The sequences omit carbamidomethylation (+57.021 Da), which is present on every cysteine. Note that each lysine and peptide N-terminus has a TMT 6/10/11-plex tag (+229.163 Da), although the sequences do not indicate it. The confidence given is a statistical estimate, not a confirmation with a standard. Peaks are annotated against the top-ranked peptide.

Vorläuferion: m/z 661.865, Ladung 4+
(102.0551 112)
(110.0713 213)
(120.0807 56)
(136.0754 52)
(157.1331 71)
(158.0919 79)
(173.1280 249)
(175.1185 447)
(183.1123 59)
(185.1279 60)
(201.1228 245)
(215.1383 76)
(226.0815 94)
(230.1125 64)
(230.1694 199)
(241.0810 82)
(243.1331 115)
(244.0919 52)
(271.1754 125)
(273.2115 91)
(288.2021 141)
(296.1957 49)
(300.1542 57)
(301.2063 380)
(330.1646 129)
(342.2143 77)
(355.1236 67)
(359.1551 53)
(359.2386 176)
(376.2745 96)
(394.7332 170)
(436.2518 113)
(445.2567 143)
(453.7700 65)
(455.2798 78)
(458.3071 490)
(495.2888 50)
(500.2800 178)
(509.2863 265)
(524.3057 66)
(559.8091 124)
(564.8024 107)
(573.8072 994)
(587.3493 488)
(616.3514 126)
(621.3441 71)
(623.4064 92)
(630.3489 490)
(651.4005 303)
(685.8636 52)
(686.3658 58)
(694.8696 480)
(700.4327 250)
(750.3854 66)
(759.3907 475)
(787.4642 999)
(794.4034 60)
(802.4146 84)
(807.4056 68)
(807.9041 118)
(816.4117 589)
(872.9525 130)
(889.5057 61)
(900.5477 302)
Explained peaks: 102.06 = immonium E, 110.07 = immonium H, 157.13 = int AI-CO, 158.09 = y1-NH3, 173.13 = int LS-CO, 175.12 = y1, 183.11 = int LS-H2O, 185.13 = int AI, 201.12 = int LS, 215.14 = int EI-CO, 226.08 = int EN-H2O, 230.11 = int TQ, 230.17 = tag ion, 243.13 = int EI, 244.09 = int EN, 271.18 = y2-NH3, 273.21 = a1, 288.20 = y2, 300.15 = int EVA, 301.21 = b1, 330.16 = int SLE, 342.21 = y3-NH3, 359.16 = int TQE, 359.24 = y3, 394.73 = b6^2+, 436.25 = b7-H2O^2+, 445.26 = b7^2+, 455.28 = b3, 458.31 = y4, 500.28 = b8-H2O^2+, 509.29 = b8^2+, 564.80 = b9-H2O^2+, 573.81 = b9^2+, 587.35 = y5, 621.34 = b10-H2O^2+, 623.41 = a5, 630.35 = b10^2+, 651.40 = b5, 685.86 = b11-H2O^2+, 686.37 = b11-H2O^2+ isotope, 694.87 = b11^2+, 700.43 = y6, 750.39 = b12-H2O^2+, 759.39 = b12^2+, 787.46 = y7, 807.41 = b13-H2O^2+, 807.90 = b13-NH3^2+, 816.41 = b13^2+, 872.95 = b14^2+, 889.51 = b7, 900.55 = y8
First choice: APGPVHTQEIEENLLSLEVAIR [99%]
Modifications: only the fixed ones
Chemical formula: C114[13C]4H195N30[15N]O37
Calculated monoisotopic mass: 2643.4435 Da
Matched intensity: 92%
Backbone bonds with an ion: 19 of 21
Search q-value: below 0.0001
Taxon: Mus musculus
Neutral mass: 2643.431 Da

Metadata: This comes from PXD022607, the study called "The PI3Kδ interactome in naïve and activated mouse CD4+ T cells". The sample was sourced from Mus musculus. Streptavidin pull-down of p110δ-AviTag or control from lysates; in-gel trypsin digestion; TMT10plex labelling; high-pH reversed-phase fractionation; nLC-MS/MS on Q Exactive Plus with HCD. The sample: material: CD4+ T cell blasts; extract: streptavidin affinity purification; mixed: p110δ-AviTag vs control pull-down, unstimulated vs TCR-stimulated. Cleavage enzyme: trypsin. Fragmentation by HCD; spectra measured on Q Exactive Plus.